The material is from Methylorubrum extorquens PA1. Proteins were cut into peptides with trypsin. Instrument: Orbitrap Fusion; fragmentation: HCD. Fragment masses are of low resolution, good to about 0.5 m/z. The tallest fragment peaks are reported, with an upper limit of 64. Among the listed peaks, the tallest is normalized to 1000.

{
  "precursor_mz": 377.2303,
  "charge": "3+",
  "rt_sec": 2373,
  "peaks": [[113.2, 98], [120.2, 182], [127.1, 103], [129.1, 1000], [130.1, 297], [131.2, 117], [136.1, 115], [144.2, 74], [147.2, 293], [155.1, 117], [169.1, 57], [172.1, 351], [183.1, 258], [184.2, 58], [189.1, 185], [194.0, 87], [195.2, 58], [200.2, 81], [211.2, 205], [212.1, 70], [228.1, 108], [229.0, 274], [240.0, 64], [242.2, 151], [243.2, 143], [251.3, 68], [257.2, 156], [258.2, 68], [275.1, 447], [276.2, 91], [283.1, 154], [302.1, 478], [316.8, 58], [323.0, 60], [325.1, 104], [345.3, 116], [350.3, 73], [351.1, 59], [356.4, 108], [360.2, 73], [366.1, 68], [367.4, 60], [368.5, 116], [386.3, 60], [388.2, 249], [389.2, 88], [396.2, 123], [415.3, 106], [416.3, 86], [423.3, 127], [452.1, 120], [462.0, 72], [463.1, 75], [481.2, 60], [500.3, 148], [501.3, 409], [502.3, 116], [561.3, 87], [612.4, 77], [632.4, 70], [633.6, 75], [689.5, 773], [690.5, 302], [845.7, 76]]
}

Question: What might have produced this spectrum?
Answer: LNGGVGMLLKK (near certain)

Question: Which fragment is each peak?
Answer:
ion	m/z
y1-H2O	129.1
y1	147.2
a2	200.2
b2	228.1
y4++	251.3
a3 or y2-H2O	257.2
y2	275.1
y5++	316.8
b4-NH3	325.1
y6++	345.3
y3	388.2
y3 isotope	389.2
y8++ or b5-H2O	423.3
y9++	452.1
b6-NH3	481.2
y4	501.3
y4 isotope	502.3
y5	632.4
y6	689.5
y6 isotope	690.5
y8	845.7

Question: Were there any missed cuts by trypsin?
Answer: Yes, 1: after K10.

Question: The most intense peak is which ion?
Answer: What appears at m/z 129.1 is y1-H2O, namely the last residue (K), charge 1+ after loss of water.

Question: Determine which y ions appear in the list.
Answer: y1, y2, y3, y4, y5, y6, y8 and y9.